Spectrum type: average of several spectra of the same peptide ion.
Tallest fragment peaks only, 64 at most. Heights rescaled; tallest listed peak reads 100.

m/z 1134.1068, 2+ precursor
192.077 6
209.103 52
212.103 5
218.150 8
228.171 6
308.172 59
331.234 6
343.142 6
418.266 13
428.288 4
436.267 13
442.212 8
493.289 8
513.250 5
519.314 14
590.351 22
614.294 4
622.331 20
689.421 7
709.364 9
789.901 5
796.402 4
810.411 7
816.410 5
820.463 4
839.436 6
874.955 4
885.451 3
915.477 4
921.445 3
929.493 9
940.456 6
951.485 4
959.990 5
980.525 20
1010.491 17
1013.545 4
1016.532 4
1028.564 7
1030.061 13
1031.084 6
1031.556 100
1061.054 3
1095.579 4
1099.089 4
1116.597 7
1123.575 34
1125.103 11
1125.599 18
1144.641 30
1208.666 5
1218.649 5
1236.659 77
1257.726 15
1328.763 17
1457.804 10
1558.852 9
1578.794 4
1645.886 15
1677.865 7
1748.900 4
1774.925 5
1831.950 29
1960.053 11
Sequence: AHVKGESTEALLPNMVATSLAK
P(correct): 99%
Elemental formula: C98H167N27O32S | Bond coverage: 19 of 21 | Residues the ladder does not order: A1-H2, P13-N14
Peak labels: y10 at 1031.56; b12 at 1236.66; b3 at 308.17; b2 at 209.10; b11 at 1123.58; y11 at 1144.64; y18 at 1831.95; y6 at 590.35; y19^2 at 980.53; b6 at 622.33; parent-NH3^2 at 1125.60; b10 at 1010.49; y13 at 1328.76; y16 at 1645.89; y12 at 1257.73; y5 at 519.31; b4 at 436.27; y20^2 at 1030.06; y4 at 418.27; y19 at 1960.05; parent-H2O^2 at 1125.10; y14 at 1457.80; y15 at 1558.85; b7 at 709.36; b5 at 493.29; y2 at 218.15; int PNMV at 442.21; b8 at 810.41; y7 at 689.42; b16 at 1677.87; int VK at 228.17; int PNM at 343.14; y3 at 331.23; b16^2 at 839.44; y17 at 1774.93; int PNMVA at 513.25; b12-H2O at 1218.65; b15^2 at 789.90; a12 at 1208.67; int PN at 212.10; b19-H2O^2 at 959.99; b17^2 at 874.96; b17 at 1748.90; y8 at 820.46; a11 at 1095.58; int PNMVAT at 614.29; y10-H2O at 1013.55; b15 at 1578.79; b20-H2O^2 at 1016.53; b9-H2O at 921.45; b21^2 at 1061.05

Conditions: Sample organism: Escherichia coli. These are HCD spectra.